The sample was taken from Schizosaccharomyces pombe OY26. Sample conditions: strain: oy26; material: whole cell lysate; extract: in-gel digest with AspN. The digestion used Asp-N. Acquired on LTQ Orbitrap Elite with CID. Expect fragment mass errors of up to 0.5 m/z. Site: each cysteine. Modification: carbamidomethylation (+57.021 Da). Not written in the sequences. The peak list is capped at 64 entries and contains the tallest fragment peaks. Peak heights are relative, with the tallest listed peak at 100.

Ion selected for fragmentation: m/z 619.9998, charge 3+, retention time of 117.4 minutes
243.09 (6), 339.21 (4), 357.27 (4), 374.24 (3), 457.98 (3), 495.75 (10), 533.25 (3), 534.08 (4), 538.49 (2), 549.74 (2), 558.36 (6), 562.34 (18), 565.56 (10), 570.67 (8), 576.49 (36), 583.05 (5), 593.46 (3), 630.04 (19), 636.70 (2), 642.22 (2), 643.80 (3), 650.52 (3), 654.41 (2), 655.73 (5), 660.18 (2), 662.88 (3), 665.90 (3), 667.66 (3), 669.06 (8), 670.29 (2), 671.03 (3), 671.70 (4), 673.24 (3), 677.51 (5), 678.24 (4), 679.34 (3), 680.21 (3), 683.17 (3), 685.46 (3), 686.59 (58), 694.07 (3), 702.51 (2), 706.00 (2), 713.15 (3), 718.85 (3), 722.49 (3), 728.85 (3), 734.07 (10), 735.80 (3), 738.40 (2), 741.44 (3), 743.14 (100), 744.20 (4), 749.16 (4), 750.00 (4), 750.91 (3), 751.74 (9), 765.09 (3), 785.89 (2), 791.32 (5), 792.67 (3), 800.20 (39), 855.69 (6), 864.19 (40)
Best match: DREVQRTMLELLNQL - 99%
Mods: none
Chemical formula: C78H136N24O26S
Calculated mass: 1856.9778 Da
Precursor error: -0.1 ppm
Explained intensity: 61%
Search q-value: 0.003
Organism: Schizosaccharomyces pombe
Order taken from the database: D1-L9
Ions assigned:
| m/z | ion |
|---|---|
| 374.24 | y3 |
| 495.75 | b12^3+ |
| 565.56 | b9^2+ |
| 576.49 | b14^3+ |
| 630.04 | b10^2+ |
| 686.59 | b11^2+ |
| 734.07 | b12-18^2+ |
| 743.14 | b12^2+ |
| 800.20 | b13^2+ |
| 864.19 | b14^2+ |